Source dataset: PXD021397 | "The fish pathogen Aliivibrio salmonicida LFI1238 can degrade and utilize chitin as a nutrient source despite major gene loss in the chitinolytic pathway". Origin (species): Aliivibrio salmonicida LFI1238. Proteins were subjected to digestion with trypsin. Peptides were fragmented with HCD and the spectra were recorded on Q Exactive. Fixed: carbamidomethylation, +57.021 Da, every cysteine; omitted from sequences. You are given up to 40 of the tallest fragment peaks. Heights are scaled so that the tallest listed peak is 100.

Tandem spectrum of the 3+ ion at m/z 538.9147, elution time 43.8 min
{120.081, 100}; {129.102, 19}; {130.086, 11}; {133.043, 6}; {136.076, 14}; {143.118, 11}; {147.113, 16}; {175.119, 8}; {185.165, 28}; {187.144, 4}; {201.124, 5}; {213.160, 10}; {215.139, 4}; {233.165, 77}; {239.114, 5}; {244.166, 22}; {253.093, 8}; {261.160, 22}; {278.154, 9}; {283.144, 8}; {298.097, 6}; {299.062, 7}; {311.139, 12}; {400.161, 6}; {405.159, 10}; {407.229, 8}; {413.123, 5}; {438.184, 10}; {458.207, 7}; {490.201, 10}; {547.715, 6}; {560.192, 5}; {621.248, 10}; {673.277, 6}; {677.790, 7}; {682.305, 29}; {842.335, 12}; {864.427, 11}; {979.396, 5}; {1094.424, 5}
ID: LFIFDHCPFCMK 99%
Mods: only the fixed ones
Elemental formula: C75H107N17O17S3
Explained intensity: 70%
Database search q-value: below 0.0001
Species: Aliivibrio salmonicida
Observed mass: 1613.722 Da
Order not fixed by the main ion series: L1-F2, P8-F9
Labelled peaks: 120.081 (imm(F)) | 233.165 (a2) | 682.305 (y5) | 261.160 (b2) | 129.102 (y1-H2O) | 147.113 (y1) | 842.335 (y6) | 130.086 (y1-NH3) | 621.248 (y9++) | 490.201 (y7++) | 438.184 (y3) | 405.159 (int CPF) | 278.154 (y2) | 253.093 (int DH) | 677.790 (y10++) | 400.161 (int FDH) | 547.715 (y8++) | 298.097 (int HC) | 133.043 (imm(C(cam))) | 413.123 (int DHC) | 560.192 (int FDHC) | 1094.424 (y8) | 979.396 (y7)